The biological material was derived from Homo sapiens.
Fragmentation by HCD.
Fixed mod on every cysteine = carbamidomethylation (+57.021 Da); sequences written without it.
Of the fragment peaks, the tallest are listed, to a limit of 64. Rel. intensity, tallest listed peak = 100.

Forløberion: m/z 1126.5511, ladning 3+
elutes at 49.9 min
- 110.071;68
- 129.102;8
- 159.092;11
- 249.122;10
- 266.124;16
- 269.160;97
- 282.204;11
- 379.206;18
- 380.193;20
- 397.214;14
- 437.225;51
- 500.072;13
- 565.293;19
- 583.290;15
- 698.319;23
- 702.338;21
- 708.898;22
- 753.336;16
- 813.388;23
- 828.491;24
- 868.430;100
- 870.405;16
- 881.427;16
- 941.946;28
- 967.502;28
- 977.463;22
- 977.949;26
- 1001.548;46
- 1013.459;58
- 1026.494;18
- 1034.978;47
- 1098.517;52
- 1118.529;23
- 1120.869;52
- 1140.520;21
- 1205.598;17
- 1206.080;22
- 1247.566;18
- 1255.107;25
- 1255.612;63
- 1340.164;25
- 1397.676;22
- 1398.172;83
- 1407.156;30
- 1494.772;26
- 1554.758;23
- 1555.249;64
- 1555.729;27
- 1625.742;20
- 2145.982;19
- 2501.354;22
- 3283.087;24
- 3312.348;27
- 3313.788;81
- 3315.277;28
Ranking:
1. LWHQHSVTEEIGHAQEANQTLVGIDWQHL as its M+1 isotope, fairly confident
Modified residues: none
Intensity explained: 58%
Bonds covered: 17 of 28
Source protein: E3 ubiquitin-protein ligase UBR2 (UBR2, Q8IWV8)
Protein positions: 1727-1755
Annotation:
- 110.071;68 imm(H)
- 129.102;8 ?
- 159.092;11 imm(W)
- 249.122;10 ?
- 266.124;16 internal HQ
- 269.160;97 y2
- 282.204;11 ?
- 379.206;18 y3-H2O
- 380.193;20 y3-NH3
- 397.214;14 y3
- 437.225;51 b3
- 500.072;13 ?
- 565.293;19 b4
- 583.290;15 y4
- 698.319;23 y5
- 702.338;21 b5
- 708.898;22 ?
- 753.336;16 ?
- 813.388;23 b14^2
- 828.491;24 ?
- 868.430;100 y7
- 870.405;16 ?
- 881.427;16 ?
- 941.946;28 b16^2
- 967.502;28 y8
- 977.463;22 b17^2
- 977.949;26 ?
- 1001.548;46 ?
- 1013.459;58 ?
- 1026.494;18 y27^3
- 1034.978;47 ?
- 1098.517;52 b19^2
- 1118.529;23 b9
- 1120.869;52 ?
- 1140.520;21 b20-NH3^2
- 1205.598;17 b21^2
- 1206.080;22 ?
- 1247.566;18 b10
- 1255.107;25 b22^2
- 1255.612;63 b22^2 13C
- 1340.164;25 b24^2
- 1397.676;22 b25^2
- 1398.172;83 y25-NH3^2
- 1407.156;30 ?
- 1494.772;26 y13
- 1554.758;23 b13
- 1555.249;64 ?
- 1555.729;27 ?
- 1625.742;20 ?
- 2145.982;19 ?
- 2501.354;22 ?
- 3283.087;24 ?
- 3312.348;27 ?
- 3313.788;81 ?
- 3315.277;28 ?